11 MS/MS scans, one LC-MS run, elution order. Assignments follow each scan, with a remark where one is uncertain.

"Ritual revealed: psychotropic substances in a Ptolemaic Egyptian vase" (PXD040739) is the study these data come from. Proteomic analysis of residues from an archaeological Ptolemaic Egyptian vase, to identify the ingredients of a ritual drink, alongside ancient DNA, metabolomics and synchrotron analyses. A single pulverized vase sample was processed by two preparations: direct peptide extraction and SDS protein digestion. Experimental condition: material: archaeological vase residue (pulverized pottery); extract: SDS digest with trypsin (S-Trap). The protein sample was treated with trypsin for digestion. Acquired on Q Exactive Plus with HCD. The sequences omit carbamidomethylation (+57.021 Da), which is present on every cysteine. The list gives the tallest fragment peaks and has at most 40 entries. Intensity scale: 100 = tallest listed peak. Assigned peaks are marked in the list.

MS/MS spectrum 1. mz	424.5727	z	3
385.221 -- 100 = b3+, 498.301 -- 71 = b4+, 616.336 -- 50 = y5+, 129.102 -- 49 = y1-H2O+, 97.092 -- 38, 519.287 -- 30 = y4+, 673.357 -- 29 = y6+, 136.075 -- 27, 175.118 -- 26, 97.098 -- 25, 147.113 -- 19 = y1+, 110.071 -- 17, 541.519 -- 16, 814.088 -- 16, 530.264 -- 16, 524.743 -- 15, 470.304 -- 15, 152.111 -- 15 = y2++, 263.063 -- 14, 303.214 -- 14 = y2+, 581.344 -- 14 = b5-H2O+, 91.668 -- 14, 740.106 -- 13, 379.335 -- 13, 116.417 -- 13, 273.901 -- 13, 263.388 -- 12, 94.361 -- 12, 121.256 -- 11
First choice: RVEITGPTDRK
ID confidence: 0.95
Mods: none
Calculated mass: 1270.6993 Da
Intensity explained: 55%

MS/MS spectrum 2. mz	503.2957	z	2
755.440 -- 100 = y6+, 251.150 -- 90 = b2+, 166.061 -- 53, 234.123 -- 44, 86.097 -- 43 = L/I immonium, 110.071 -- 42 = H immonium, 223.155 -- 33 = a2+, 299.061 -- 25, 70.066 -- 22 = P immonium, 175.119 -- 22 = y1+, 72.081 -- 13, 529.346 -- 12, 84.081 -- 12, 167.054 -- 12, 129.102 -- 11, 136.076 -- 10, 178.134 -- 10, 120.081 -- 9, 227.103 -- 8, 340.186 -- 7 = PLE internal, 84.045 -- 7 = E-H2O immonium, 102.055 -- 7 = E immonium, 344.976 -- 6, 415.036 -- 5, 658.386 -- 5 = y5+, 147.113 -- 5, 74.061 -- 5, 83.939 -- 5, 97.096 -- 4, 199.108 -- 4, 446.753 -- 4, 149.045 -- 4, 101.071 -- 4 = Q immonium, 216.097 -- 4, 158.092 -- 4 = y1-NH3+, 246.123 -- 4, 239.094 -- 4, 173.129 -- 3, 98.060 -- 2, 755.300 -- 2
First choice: HIPLELQR
ID confidence: 0.30

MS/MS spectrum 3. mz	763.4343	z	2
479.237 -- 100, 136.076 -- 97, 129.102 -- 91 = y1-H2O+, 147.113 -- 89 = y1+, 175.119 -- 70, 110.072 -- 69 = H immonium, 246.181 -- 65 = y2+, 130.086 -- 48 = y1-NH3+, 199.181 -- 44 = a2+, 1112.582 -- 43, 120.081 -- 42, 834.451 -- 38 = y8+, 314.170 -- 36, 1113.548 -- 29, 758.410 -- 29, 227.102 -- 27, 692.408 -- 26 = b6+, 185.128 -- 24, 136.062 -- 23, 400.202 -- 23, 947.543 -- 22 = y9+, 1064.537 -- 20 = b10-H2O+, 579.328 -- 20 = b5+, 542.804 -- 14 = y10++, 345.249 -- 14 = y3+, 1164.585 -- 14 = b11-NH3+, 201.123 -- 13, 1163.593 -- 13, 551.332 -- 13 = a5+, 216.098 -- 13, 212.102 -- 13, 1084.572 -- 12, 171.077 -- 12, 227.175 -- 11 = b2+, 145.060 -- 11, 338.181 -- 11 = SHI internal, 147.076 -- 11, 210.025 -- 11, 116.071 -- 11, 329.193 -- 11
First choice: ILQSHISDTSVVVK
ID confidence: 0.95
Mods: none
Calculated mass: 1524.8512 Da
Intensity explained: 48%

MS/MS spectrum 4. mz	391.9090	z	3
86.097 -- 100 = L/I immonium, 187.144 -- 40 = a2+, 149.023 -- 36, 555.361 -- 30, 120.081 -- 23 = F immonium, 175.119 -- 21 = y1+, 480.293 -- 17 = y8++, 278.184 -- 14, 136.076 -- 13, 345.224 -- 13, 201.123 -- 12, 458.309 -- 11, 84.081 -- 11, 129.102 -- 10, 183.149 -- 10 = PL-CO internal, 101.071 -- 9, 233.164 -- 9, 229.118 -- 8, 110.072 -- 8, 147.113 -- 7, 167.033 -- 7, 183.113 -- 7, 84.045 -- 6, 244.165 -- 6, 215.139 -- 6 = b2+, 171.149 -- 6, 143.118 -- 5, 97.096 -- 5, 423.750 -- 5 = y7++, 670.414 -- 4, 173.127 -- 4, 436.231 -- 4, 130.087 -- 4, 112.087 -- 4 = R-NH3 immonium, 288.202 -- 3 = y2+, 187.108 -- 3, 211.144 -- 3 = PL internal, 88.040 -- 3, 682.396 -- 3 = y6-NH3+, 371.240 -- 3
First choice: TIIFTGRPLR
ID confidence: 0.55

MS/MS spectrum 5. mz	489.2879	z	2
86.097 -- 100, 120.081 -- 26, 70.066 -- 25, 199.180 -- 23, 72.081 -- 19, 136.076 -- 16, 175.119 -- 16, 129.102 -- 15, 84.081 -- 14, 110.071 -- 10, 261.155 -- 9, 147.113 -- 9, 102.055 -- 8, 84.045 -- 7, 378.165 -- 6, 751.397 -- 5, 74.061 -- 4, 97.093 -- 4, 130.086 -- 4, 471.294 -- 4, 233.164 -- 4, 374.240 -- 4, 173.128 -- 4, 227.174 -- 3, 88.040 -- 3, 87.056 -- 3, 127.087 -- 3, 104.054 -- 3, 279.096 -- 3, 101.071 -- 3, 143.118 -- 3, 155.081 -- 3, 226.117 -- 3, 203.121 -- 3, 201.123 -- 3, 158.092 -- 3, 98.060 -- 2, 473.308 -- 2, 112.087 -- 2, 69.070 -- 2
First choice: not identified

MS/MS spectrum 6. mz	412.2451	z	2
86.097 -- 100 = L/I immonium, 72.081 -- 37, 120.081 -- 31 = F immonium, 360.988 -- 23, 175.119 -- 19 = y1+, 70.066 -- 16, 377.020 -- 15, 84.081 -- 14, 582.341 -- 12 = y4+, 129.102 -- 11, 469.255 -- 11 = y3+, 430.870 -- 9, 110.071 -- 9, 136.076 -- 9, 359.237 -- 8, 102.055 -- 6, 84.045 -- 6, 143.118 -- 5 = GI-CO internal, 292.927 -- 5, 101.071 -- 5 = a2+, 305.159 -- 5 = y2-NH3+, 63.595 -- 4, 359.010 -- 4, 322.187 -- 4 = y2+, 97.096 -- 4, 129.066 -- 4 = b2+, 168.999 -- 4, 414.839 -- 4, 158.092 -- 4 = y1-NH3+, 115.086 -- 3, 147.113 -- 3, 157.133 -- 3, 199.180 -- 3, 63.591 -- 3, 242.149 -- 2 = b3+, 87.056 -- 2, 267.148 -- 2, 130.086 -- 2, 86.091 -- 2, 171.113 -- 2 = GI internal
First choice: AGILFFR
ID confidence: 0.70

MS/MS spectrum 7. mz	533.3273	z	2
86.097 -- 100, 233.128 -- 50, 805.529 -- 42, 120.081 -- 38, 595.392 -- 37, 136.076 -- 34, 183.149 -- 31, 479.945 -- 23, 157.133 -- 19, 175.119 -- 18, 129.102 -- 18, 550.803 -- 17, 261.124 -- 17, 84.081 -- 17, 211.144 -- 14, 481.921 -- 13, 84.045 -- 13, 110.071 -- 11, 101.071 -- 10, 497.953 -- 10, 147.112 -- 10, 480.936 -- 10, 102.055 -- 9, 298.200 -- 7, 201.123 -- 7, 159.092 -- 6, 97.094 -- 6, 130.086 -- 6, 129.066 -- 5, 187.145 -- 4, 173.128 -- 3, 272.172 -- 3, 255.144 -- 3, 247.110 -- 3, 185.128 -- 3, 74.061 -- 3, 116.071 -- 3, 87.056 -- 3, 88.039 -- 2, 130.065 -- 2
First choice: no peptide assigned

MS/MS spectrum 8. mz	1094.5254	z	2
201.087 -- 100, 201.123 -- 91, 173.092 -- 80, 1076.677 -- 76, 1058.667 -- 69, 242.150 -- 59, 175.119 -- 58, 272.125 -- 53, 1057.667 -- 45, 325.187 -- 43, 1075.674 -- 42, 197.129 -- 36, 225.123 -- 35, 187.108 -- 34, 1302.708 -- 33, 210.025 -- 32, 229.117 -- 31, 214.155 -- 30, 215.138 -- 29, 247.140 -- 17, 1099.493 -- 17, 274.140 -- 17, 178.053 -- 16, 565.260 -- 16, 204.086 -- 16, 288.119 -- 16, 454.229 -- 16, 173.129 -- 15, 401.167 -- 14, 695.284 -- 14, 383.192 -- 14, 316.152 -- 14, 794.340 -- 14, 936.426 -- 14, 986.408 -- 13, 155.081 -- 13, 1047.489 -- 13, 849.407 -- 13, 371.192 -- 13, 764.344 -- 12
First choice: not identified

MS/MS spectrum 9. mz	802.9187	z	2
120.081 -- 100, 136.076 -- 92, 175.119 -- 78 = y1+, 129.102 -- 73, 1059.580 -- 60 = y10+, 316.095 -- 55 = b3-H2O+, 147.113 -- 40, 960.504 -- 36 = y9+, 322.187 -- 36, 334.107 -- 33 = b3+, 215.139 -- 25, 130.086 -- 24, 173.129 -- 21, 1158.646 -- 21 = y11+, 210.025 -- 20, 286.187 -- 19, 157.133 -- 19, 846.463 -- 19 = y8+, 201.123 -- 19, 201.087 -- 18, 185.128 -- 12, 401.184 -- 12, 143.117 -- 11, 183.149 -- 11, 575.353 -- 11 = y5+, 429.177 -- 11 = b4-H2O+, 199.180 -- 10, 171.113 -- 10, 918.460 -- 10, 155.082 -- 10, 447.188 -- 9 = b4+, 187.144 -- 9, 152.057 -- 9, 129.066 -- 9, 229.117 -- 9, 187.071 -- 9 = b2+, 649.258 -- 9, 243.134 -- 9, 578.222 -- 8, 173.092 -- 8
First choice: EGM[Oxidation]LVVNGVDLLSSR
ID confidence: 0.95
Mods: oxidation on M3
Calculated mass: 1603.8240 Da
Intensity explained: 34%

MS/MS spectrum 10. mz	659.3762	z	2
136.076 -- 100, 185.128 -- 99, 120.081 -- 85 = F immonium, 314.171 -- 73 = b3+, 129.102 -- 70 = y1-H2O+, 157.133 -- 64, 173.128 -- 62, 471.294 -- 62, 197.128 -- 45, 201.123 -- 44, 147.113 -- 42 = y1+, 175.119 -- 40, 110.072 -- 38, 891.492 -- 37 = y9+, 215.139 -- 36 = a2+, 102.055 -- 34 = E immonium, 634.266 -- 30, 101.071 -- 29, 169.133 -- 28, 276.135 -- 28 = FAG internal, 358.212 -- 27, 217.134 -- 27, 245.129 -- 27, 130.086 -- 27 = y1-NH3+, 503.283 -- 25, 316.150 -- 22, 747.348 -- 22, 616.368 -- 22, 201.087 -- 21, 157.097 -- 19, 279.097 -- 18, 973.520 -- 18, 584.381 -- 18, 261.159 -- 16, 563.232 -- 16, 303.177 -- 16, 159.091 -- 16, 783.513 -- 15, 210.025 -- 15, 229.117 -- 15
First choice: LEALAADVFAGLK
ID confidence: 0.60

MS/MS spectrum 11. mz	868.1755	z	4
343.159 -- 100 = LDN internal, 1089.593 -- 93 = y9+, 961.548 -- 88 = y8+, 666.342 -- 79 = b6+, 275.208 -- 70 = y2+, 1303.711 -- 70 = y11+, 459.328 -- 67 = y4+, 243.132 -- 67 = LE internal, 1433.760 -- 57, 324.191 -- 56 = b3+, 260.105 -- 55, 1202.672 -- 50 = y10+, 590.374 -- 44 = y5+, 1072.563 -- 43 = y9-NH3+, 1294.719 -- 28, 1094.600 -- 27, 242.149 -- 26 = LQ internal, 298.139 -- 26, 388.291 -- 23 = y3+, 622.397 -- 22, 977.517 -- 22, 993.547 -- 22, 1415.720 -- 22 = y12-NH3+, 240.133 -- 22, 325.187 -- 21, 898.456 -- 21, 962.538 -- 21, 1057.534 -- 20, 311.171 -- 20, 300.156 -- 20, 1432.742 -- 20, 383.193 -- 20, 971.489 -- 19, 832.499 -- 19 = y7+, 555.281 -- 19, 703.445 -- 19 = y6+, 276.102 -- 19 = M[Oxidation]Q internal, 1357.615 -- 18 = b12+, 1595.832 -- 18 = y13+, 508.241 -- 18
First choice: [Gln->pyro-Glu]-QVLDNLTMEKSDLEM[Oxidation]QYETLQEELMALKK
ID confidence: 0.70
Alternative assignments: [Gln->pyro-Glu]-QVLDNLTM[Oxidation]EKSDLEMQYETLQEELMALKK [0.25]